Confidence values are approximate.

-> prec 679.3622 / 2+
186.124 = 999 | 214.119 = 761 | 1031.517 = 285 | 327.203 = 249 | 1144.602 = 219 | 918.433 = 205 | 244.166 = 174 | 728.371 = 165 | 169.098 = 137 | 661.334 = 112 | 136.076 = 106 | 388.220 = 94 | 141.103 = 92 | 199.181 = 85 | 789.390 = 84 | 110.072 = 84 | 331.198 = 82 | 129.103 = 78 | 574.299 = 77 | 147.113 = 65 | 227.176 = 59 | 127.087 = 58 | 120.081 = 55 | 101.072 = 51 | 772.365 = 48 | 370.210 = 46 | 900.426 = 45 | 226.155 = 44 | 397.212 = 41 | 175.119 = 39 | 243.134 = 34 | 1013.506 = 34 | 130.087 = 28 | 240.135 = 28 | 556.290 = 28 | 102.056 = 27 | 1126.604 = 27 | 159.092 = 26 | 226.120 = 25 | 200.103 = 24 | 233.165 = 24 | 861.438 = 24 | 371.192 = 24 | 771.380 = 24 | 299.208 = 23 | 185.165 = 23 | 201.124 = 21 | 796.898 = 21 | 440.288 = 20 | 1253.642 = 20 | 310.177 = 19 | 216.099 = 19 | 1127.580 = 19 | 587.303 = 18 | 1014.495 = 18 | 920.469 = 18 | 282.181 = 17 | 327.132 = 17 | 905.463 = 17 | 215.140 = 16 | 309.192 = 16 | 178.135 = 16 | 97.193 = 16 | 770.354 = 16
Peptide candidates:
1) NVILEQSWGSPK (high)
Modified residues: none | Monoisotopic mass: 1356.7038 Da | Mass error: +4.5 ppm | Bonds covered: 10 of 11 | Order not fixed by the main ion series: N1-V2
Annotated peaks:
m/z 147.113: y1
m/z 244.166: y2
m/z 331.198: y3
m/z 388.220: y4
m/z 574.299: y5
m/z 661.334: y6
m/z 789.390: y7
m/z 918.433: y8
m/z 1031.517: y9
m/z 1144.602: y10
m/z 214.119: b2
m/z 327.203: b3
m/z 440.288: b4
m/z 129.103: y1-H2O
m/z 130.087: y1-NH3
m/z 226.155: y2-H2O
m/z 370.210: y4-H2O
m/z 371.192: y4-NH3
m/z 556.290: y5-H2O
m/z 771.380: y7-H2O
m/z 772.365: y7-NH3
m/z 900.426: y8-H2O
m/z 1013.506: y9-H2O
m/z 1014.495: y9-NH3
m/z 1127.580: y10-NH3
m/z 309.192: b3-H2O
m/z 310.177: b3-NH3
m/z 186.124: a2
m/z 299.208: a3
m/z 199.181: int IL-CO
m/z 215.140: int LE-CO
m/z 216.099: int QS
m/z 227.176: int IL
m/z 243.134: int LE
m/z 101.072: immonium Q
m/z 102.056: immonium E
m/z 159.092: immonium W

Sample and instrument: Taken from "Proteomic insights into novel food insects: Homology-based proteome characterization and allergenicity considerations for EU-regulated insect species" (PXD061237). Recorded for this sample: material: dried whole insect powder. Cleavage enzyme: trypsin. The spectra were recorded on Q Exactive HF.